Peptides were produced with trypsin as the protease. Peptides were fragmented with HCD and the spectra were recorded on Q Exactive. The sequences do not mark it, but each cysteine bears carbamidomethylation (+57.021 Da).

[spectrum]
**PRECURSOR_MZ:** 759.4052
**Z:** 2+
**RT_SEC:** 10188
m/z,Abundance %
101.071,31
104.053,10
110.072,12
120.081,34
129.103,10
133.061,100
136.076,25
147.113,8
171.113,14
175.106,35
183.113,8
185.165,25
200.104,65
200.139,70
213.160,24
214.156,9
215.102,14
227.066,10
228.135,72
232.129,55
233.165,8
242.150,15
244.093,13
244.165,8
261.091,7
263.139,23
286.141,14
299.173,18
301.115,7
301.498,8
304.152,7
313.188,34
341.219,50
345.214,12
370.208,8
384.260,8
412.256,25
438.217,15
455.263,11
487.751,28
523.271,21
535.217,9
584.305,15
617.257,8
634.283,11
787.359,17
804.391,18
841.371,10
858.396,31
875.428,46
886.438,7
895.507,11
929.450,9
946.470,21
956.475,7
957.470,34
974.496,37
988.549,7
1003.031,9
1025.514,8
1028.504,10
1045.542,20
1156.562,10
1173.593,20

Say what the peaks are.
101.071 -> imm Q | 133.061 -> y(1) | 136.076 -> imm Y | 171.113 -> internal AV | 185.165 -> internal LV-CO | 200.104 -> internal AQ | 200.139 -> a(2) | 213.160 -> internal LV | 214.156 -> internal QL-CO | 215.102 -> y(2)-NH3 | 228.135 -> b(2) | 232.129 -> y(2) | 242.150 -> internal QL | 244.093 -> internal NE | 299.173 -> internal VAQ | 301.115 -> internal NEG | 313.188 -> internal AQL | 341.219 -> b(3) | 345.214 -> y(3) | 370.208 -> internal AVAQ | 412.256 -> internal VAQL | 455.263 -> b(4) | 584.305 -> b(5) | 787.359 -> b(7)-NH3 | 804.391 -> b(7) | 858.396 -> b(8)-NH3 | 875.428 -> b(8) | 957.470 -> b(9)-NH3 | 974.496 -> b(9) | 1028.504 -> b(10)-NH3 | 1045.542 -> b(10) | 1156.562 -> b(11)-NH3 | 1173.593 -> b(11)

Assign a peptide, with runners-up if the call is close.
NLINEGYAVAQLVN (confidence 0.99)

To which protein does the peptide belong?
Replication factor C subunit 4 (RFC4, A0A1L1RUB9, Gallus gallus), residues 293 to 306 (shared; other genes: 1).

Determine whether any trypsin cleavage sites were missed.
None were missed.

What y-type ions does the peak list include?
y1, y2 and y3.

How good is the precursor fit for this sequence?
Taking 759.4016 as the calculated m/z, the error equals +4.8 ppm.